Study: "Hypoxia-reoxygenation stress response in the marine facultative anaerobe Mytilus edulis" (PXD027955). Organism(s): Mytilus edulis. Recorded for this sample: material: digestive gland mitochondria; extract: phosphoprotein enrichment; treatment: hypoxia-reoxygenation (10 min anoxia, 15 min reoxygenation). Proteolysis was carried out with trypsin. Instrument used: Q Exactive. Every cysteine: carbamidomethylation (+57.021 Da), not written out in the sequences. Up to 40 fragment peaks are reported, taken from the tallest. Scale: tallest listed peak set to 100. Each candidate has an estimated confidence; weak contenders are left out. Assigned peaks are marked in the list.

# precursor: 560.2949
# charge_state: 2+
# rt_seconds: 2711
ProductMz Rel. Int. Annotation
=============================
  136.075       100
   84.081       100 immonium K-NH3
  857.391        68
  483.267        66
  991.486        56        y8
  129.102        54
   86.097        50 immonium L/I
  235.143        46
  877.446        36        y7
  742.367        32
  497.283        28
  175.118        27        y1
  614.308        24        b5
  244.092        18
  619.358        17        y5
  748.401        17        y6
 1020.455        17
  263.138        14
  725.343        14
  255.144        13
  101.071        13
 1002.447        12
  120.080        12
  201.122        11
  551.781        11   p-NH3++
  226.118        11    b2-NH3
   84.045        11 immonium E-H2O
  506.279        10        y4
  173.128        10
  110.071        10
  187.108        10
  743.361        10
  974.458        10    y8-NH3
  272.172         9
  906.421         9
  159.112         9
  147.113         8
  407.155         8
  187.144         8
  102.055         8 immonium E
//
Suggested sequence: KNEELMSLR (secure)
PTMs: none | Chemical formula: C46H82N14O16S | Theoretical neutral mass: 1118.5754 Da | Matched intensity: 39% | Cleavages seen: 6 of 8 | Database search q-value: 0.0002 | Measured neutral mass: 1118.575 Da | Residues whose order the peaks leave open: M6-L8
Another precursor seems to contribute: VYDQMPNPR (2+, m/z 560.27): 263.138 -> b2; 272.172 -> y2; 483.267 -> y4; 742.367 -> y6; 857.391 -> y7; 1020.455 -> y8